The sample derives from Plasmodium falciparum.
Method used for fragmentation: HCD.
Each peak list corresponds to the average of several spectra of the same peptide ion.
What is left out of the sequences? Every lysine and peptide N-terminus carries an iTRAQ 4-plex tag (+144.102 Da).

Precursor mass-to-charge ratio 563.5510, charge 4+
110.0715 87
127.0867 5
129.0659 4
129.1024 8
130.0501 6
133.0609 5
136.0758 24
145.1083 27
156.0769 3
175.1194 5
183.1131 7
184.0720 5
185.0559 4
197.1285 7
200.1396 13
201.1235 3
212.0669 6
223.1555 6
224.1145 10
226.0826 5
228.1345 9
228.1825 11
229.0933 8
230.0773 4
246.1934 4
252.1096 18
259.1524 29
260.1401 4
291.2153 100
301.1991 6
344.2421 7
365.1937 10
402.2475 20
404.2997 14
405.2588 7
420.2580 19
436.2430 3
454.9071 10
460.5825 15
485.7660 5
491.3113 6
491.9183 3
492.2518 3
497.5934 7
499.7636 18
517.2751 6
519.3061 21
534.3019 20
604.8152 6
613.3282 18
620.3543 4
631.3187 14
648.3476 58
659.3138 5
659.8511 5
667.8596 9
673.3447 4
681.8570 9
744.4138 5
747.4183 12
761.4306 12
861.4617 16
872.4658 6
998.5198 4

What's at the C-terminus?
Lysine, written K.

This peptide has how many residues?
16 residues.

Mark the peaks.
291.2153 y1 +K
420.2580 y2 +E
534.3019 y3 +N
761.4306 y5 +LN
259.1524 b1 +N
519.3061 b3 +IF
648.3476 b4 +E
747.4183 b5 +V
861.4617 b6 +N
998.5198 b7 +H
499.7636 b7 2+
613.3282 b9 2+ +IN
681.8570 b10 2+ +H
454.9071 b10 3+
497.5934 b11 3+ +Q
402.2475 y2-H2O
517.2751 y3-NH3
872.4658 y6-NH3
436.2430 y6-H2O 2+
631.3187 b4-NH3
604.8152 b9-NH3 2+
673.3447 b10-NH3 2+
344.2421 a2
491.3113 a3
620.3543 a4
200.1396 internal IN-CO
224.1145 internal NH-CO
228.1345 internal IN
229.0933 internal NN
252.1096 internal NH
365.1937 internal NHI
110.0715 imm. H
145.1083 tag ion

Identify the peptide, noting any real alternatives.
1. NIFEVNHINHQLNNEK (prob. 0.98)

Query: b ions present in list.
b1, b3, b4, b5, b6, b7, b9, b10 and b11.

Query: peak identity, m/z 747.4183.
The peak at m/z 747.4183 is assigned to b5, which represents the first 5 residues (NIFEV), charge 1+.